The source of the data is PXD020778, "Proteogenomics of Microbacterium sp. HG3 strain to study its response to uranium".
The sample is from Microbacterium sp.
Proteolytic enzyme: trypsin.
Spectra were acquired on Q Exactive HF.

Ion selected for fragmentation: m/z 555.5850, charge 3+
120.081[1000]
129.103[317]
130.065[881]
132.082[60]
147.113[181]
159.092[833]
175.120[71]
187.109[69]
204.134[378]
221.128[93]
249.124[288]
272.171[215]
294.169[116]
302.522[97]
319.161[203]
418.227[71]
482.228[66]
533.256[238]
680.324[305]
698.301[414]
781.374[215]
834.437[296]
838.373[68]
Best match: RHMGTDWTFDVDGK
Match confidence: fairly high
Other possibilities: none close
Modifications: none
Chemical formula: C72H105N21O23S
Precursor error: -4.9 ppm
Matched intensity: 74%
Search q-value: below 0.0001
Source protein: Chaperone protein DnaK (dnaK_2, A0A4Y4B644)
Protein positions: 71-84
Marked peaks:
| m/z | ion |
|---|---|
| 147.113 | y1 |
| 204.134 | y2 |
| 319.161 | y3 |
| 418.227 | y4 |
| 533.256 | y5 |
| 680.324 | y6 |
| 781.374 | y7 |
| 294.169 | b2 |
| 482.228 | b4 |
| 698.301 | b6 |
| 129.103 | y1-H2O |
| 187.109 | y2-NH3 |
| 221.128 | internal TF-CO |
| 249.124 | internal TF |
| 120.081 | immonium F |
| 159.092 | immonium W |